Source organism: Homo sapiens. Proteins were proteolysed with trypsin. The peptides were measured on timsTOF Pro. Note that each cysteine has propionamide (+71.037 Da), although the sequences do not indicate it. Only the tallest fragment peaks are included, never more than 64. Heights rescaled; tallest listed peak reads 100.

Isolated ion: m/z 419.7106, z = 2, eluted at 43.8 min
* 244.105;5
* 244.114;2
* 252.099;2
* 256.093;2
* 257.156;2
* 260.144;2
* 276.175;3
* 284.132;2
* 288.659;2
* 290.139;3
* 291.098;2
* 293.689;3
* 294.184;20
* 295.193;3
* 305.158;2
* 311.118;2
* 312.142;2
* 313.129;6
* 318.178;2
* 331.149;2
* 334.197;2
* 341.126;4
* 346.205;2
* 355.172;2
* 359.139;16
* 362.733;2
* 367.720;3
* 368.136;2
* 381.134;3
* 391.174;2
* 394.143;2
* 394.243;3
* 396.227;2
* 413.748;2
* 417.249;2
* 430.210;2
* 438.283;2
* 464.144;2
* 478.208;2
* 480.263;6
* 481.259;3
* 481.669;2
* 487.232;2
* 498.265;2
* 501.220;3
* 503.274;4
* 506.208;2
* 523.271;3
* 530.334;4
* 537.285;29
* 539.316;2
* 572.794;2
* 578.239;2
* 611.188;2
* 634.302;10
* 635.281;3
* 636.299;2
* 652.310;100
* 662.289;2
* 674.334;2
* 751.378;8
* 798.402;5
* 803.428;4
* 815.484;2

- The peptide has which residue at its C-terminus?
  K = lysine.

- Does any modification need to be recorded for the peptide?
  Negative.

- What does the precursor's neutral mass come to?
  By the relation M = (m/z − 1.00728) × 2, M is 837.407 Da.

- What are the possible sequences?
  SVDGWFK
Reliability: near certain, 99%

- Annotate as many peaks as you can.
  m/z 294.18: y2
m/z 480.26: y3
m/z 537.29: y4
m/z 652.31: y5
m/z 751.38: y6
m/z 634.30: y5-H2O
m/z 635.28: y5-NH3
m/z 359.14: int. DGW
m/z 506.21: int. DGWF

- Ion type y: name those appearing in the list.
  y2, y3, y4, y5 and y6.

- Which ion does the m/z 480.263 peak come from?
  The ion y3 accounts for m/z 480.263: the last 3 residues (WFK), charge 1+.

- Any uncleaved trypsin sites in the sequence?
  No site was missed.